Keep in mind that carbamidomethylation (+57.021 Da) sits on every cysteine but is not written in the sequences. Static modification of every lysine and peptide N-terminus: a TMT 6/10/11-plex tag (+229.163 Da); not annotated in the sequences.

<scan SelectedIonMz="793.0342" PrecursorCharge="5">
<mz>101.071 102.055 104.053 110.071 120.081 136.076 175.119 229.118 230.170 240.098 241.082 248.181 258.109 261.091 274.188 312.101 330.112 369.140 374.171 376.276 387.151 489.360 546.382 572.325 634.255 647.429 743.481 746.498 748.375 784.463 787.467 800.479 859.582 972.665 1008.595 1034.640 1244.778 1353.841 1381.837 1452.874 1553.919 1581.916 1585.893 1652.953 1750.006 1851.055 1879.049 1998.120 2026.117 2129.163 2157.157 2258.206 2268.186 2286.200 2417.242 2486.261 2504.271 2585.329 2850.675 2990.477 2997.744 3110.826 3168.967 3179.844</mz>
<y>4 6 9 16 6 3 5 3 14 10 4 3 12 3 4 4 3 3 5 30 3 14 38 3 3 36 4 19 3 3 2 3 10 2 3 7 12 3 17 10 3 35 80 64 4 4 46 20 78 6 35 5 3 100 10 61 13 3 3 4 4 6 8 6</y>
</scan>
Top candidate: TKQFAPIHAEAPEFMEMSVEQEILVTGIK
P(correct): 99%
Could also be: none
Elemental formula: C171[13C]12H293N38[15N]3O51S2; Calculated monoisotopic mass: 3960.1349 Da; Precursor mass error: -0.1 ppm; Share of listed intensity explained: 83%; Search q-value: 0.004; Source protein: ATP synthase F(1) complex subunit beta, mitochondrial (ATP5F1B, P06576); Residues: 160-188
Fragment matches:
ion	m/z
imm. Q	101.071
imm. E	102.055
imm. M	104.053
imm. H	110.071
imm. F	120.081
internal-VE	229.118
whole tag	230.170
internal-EQ-H2O	240.098
internal-EQ	258.109
internal-ME	261.091
internal-EQE-H2O	369.140
internal-PEF	374.171
y1	376.276
internal-EQE	387.151
y2	489.360
y3	546.382
internal-PEFME	634.255
y4	647.429
y5	746.498
y6	859.582
y7	972.665
b5	1034.640
b7	1244.778
a8	1353.841
b8	1381.837
b9	1452.874
a10	1553.919
b10	1581.916
b11	1652.953
b12	1750.006
a13	1851.055
b13	1879.049
a14	1998.120
b14	2026.117
a15	2129.163
b15	2157.157
a16	2258.206
b16-H2O	2268.186
b16	2286.200
b17	2417.242
b18-H2O	2486.261
b18	2504.271
b19-H2O	2585.329

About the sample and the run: organism=Homo sapiens. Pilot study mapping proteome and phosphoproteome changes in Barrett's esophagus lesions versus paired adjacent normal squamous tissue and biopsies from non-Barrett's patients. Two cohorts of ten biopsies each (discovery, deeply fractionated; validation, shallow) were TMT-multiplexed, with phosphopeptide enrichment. Recorded for this sample: material: esophageal biopsy; multiplexed: Barrett's esophagus, paired adjacent normal and non-Barrett's control biopsies. The digesting enzyme was trypsin. Spectrometer: Q Exactive HF-X. Peaks come from MaxQuant's processed lists, in which most multiply charged fragments are given as 1+.